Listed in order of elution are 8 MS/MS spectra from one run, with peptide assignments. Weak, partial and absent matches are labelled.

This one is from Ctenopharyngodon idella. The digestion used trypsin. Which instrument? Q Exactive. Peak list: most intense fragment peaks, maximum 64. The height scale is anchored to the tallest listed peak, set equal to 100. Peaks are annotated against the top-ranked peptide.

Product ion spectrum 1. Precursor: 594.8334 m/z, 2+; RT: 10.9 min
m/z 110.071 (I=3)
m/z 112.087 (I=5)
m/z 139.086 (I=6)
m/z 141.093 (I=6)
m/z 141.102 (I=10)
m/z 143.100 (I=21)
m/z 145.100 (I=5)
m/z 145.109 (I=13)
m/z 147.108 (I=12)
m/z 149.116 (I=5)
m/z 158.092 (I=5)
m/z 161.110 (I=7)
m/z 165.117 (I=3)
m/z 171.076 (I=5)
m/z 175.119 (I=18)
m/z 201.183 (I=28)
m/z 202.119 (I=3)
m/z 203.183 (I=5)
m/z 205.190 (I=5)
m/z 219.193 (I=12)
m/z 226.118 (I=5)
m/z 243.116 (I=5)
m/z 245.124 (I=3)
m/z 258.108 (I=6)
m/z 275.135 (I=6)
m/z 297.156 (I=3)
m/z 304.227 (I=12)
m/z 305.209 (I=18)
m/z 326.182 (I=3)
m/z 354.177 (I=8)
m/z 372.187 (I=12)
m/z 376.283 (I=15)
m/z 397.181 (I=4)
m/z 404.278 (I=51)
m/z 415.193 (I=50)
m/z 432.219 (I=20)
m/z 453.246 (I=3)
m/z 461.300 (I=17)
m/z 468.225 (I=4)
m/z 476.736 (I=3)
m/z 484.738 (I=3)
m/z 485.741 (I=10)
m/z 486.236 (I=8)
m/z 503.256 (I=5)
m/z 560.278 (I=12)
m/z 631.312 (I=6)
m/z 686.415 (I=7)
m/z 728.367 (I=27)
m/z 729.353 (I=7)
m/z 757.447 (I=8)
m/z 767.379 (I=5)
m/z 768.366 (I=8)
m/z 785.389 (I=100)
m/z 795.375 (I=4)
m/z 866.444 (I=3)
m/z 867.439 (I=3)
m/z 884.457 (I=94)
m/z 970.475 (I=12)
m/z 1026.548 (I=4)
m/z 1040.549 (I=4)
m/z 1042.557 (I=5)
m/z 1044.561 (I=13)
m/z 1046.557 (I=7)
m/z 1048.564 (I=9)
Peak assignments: 785.39 y9 | 404.28 b1 | 415.19 y4-NH3 | 728.37 y8 | 432.22 y4 | 175.12 y1 | 305.21 cleaved tag | 461.30 b2 | 376.28 a1 | 560.28 y6 | 768.37 y9-NH3 | 757.45 b6 | 686.42 b5 | 631.31 y7 | 258.11 internal P(+15.99)GS | 112.09 Imm-R-NH3 | 158.09 y1-NH3 | 503.26 y5 | 171.08 internal P(+15.99)G | 226.12 internal GPA | 767.38 y9-H2O | 245.12 y2-NH3 | 297.16 internal PAGA
Peptide call: (+304.21)-VGPAGAP(+15.99)GSR
Estimated probability: 75%
Alternatives: nothing close

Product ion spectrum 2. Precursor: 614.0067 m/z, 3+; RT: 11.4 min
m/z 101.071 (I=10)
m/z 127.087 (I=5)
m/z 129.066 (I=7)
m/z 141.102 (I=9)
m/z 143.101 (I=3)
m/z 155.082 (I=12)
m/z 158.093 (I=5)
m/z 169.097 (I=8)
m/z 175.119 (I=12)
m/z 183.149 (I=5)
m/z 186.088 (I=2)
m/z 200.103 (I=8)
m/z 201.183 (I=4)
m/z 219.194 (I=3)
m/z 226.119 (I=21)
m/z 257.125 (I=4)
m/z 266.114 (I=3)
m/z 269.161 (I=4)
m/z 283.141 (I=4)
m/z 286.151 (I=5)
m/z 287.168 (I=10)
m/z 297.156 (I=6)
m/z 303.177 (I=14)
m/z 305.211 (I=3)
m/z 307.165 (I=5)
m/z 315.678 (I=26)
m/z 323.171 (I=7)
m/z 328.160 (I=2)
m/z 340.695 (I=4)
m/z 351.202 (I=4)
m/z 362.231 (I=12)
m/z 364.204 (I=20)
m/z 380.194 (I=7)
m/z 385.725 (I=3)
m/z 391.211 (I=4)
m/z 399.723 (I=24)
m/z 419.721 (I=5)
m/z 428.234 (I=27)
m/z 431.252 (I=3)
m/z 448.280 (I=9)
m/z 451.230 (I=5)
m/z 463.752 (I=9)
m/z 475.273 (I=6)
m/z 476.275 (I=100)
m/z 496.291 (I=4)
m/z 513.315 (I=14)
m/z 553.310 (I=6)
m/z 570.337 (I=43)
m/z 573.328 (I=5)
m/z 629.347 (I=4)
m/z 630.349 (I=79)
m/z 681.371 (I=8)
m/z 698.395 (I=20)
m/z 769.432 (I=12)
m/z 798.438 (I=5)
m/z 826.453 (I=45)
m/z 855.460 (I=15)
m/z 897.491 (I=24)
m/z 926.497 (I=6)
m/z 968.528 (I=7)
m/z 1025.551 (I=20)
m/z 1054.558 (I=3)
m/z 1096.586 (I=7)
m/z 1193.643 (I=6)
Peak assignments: 630.35 y6 | 428.23 y9^2 | 315.68 y6^2 | 399.72 y8^2 | 364.20 y7^2 | 855.46 y9 | 175.12 y1 | 287.17 y5^2 | 463.75 y10^2 | 926.50 y10 | 798.44 y8 | 419.72 y9-NH3^2 | 158.09 y1-NH3 | 307.17 y6-NH3^2 | 573.33 y5 | 391.21 y8-NH3^2
Peptide call: (+304.21)-SPGTPGIAGAPGFPGPR
Estimated probability: 60%
Alternatives: nothing close

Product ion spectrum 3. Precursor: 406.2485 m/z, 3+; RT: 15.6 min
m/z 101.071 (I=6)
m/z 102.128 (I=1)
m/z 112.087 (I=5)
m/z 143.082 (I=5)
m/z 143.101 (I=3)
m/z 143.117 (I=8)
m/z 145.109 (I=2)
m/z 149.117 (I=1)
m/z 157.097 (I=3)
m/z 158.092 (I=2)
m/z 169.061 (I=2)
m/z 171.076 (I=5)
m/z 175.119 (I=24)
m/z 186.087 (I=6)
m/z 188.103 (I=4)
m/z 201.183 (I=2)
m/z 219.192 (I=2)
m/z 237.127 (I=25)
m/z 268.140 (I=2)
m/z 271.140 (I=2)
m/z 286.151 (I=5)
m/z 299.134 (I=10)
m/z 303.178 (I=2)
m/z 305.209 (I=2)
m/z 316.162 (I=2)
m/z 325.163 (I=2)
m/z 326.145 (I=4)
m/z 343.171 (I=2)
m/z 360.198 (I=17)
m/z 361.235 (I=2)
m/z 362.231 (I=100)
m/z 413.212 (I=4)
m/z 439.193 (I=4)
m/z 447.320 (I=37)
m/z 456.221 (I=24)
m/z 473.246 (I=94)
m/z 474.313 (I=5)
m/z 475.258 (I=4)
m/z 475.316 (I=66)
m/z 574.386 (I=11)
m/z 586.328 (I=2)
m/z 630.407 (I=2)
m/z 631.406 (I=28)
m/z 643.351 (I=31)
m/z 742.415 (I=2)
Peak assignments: 362.23 b1 | 473.25 y4 | 475.32 b2 | 447.32 a2 | 643.35 y6 | 631.41 b4 | 237.13 y4^2 | 175.12 y1 | 456.22 y4-NH3 | 360.20 y3 | 574.39 b3 | 299.13 internal P(+15.99)GQ | 101.07 Imm-Q | 186.09 internal GQ | 143.08 internal P(+15.99)G-CO | 171.08 internal P(+15.99)G | 112.09 Imm-R-NH3 | 286.15 y2-NH3 | 157.10 internal VG | 303.18 y2 | 742.42 y7 | 158.09 y1-NH3 | 305.21 cleaved tag | 343.17 y3-NH3 | 586.33 y5
Peptide call: (+304.21)-GIVGLP(+15.99)GQR
Estimated probability: 90%
Alternatives: nothing close
PTMs: an iTRAQ 8-plex tag on the N-terminus and oxidation on P6; Bonds covered: 8 of 8; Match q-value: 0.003; From protein: Collagen type I alpha 1 (COLlA1, E2GK07); Taxon: Ctenopharyngodon idella

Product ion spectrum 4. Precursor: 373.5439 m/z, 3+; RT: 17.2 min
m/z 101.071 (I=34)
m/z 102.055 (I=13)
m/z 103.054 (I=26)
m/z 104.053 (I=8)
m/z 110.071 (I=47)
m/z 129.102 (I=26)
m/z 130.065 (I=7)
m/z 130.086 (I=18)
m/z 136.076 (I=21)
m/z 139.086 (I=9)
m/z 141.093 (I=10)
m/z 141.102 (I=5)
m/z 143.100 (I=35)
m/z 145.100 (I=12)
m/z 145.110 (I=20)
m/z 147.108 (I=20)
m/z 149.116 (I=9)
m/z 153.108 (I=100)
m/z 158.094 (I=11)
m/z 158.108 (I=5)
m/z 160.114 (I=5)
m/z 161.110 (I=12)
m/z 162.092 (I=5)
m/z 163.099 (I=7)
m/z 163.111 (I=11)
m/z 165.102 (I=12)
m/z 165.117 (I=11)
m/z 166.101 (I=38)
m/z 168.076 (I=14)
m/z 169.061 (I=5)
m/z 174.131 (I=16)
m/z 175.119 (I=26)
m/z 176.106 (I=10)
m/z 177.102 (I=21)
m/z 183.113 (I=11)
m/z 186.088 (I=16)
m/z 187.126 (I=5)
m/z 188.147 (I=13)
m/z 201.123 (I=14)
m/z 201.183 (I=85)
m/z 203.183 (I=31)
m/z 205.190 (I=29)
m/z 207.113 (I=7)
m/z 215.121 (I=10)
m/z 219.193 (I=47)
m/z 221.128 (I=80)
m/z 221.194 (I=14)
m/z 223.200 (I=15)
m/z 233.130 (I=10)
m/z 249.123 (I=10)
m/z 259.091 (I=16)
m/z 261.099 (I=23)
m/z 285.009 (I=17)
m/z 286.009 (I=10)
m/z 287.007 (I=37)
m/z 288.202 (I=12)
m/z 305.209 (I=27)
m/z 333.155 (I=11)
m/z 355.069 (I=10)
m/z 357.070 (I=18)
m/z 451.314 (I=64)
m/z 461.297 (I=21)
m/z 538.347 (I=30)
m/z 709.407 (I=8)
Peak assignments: 221.13 a2 | 451.31 y1 | 101.07 Imm-Q | 538.35 y2 | 249.12 b2
Peptide call: TFQGFSK(+304.21)
Estimated probability: 35%
Alternatives: nothing close

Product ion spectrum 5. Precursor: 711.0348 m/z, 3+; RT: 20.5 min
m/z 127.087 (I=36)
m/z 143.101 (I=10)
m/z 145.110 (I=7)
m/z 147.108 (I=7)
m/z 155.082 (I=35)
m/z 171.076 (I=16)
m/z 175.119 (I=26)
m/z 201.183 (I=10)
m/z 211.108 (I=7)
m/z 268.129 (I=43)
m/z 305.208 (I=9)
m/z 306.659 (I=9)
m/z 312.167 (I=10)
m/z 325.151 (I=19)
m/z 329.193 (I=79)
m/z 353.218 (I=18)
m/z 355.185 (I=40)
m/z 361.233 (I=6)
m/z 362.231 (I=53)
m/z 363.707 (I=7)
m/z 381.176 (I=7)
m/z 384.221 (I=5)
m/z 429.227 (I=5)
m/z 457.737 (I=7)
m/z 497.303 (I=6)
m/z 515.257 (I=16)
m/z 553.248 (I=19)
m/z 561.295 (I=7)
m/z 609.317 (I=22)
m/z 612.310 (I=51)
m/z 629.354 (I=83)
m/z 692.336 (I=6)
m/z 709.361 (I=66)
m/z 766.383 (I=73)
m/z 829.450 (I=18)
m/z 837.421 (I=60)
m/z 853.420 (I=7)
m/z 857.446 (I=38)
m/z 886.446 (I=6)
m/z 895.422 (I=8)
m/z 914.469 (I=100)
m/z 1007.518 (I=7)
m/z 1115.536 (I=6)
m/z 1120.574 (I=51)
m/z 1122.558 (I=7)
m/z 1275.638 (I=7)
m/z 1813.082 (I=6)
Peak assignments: 914.47 b7 | 629.35 b4 | 329.19 y3 | 766.38 y8 | 709.36 y7 | 837.42 y9 | 362.23 b1 | 612.31 y6 | 1120.57 y12 | 268.13 internal PP(+15.99)G | 355.19 y7^2 | 857.45 b6 | 127.09 internal GP-CO | 155.08 internal GP | 175.12 y1 | 609.32 y13^2 | 325.15 internal GPP(+15.99)G | 829.45 a6 | 171.08 internal P(+15.99)G | 515.26 y5 | 312.17 y3-NH3 | 306.66 y6^2 | 211.11 internal PP(+15.99) | 1007.52 y11 | 381.18 internal PPGE | 692.34 y7-NH3
Peptide call: (+304.21)-GPP(+15.99)GPMGPP(+15.99)GLAGPPGEPGR
Estimated probability: 70%
Alternatives: nothing close

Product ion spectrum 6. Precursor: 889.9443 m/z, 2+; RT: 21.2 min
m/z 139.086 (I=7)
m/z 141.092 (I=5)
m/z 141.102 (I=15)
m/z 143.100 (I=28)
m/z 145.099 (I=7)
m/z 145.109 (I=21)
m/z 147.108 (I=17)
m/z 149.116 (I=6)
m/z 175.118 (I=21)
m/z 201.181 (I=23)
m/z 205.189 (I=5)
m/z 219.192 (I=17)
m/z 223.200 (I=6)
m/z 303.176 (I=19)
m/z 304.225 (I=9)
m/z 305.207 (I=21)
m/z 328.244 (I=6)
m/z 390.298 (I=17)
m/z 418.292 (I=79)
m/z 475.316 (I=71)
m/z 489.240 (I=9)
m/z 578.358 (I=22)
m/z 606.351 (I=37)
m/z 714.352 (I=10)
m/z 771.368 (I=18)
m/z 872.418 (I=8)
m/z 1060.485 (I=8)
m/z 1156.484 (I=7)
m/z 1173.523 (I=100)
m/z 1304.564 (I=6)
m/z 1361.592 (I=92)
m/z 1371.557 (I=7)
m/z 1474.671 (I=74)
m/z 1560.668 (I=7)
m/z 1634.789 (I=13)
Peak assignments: 1173.52 y12 | 1361.59 y14 | 418.29 b1 | 475.32 b2 | 606.35 b3 | 578.36 a3 | 175.12 y1 | 303.18 y3 | 771.37 y8 | 390.30 a1 | 714.35 y7 | 489.24 y5 | 872.42 y9 | 1060.49 y11 | 1156.48 y12-NH3 | 1304.56 y13
Peptide call: (+304.21)-IGMP(+15.99)GMTGPQGEAGR
Estimated probability: 95%
Alternatives: nothing close
PTMs: an iTRAQ 8-plex tag on the N-terminus and oxidation on P4; Bonds covered: 10 of 14; From protein: Collagen type I alpha 2 (COLlA2, E2IPR2); Taxon: Ctenopharyngodon idella

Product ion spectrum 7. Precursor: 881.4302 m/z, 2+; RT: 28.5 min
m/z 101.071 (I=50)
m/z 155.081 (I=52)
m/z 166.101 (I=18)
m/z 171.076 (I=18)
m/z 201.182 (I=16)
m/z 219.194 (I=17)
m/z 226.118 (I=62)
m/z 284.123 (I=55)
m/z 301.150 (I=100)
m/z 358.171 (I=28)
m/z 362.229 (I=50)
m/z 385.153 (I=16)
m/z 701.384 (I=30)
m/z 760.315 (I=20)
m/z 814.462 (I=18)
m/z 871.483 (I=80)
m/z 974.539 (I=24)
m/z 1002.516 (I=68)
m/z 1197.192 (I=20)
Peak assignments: 301.15 y3 | 871.48 b7 | 1002.52 b8 | 226.12 internal PQ | 284.12 y3-NH3 | 155.08 internal GP | 101.07 Imm-Q | 362.23 b1 | 701.38 b5 | 358.17 y4 | 760.32 y8 | 171.08 internal P(+15.99)G | 814.46 b6
Peptide call: (+304.21)-GPAGNIGMP(+15.99)GMTGPQG
Estimated probability: 80%
Alternatives: (+304.21)-GPAGNIGMPGM(+15.99)TGPQG, 10%
The fragments leave the site open.
From protein: Collagen type I alpha 2 (COLlA2, E2IPR2); Taxon: Ctenopharyngodon idella

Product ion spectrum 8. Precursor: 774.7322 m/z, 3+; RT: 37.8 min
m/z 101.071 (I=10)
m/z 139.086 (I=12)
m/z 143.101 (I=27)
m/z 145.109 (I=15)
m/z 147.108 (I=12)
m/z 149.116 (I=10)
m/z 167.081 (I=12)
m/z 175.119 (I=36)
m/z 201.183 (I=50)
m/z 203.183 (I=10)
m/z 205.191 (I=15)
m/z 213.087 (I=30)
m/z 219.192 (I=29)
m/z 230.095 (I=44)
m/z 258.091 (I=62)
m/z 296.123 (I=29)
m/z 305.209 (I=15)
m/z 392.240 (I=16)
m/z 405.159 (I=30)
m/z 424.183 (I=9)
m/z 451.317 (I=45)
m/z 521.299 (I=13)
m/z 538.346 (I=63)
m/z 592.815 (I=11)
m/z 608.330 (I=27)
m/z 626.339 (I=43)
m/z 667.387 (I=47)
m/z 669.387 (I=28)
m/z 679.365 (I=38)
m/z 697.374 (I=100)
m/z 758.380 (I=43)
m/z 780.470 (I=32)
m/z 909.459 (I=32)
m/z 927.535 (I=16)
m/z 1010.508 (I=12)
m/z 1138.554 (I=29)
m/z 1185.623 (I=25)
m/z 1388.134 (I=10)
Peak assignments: 697.37 b4 | 538.35 y2 | 258.09 internal PC(+57.02) | 667.39 y3 | 451.32 y1 | 230.10 internal PC(+57.02)-CO | 626.34 b3 | 679.37 b4-H2O | 780.47 y4 | 909.46 b6 | 405.16 internal PC(+57.02)F | 213.09 internal PD | 1138.55 b8 | 608.33 b3-H2O | 392.24 b1 | 927.54 y5 | 305.21 cleaved tag | 521.30 b2-H2O | 1010.51 b7 | 592.82 y7^2 | 101.07 Imm-Q
Peptide call: (+304.21)-SFSAPDTQPC(+57.02)FLESK(+304.21)
Estimated probability: 99%
Alternatives: nothing close
PTMs: an iTRAQ 8-plex tag on the N-terminus, carbamidomethylation on C10 and an iTRAQ 8-plex tag on K15; Bonds covered: 11 of 14; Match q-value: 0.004; From protein: Catalase (cat, B9VJF7); Taxon: Ctenopharyngodon idella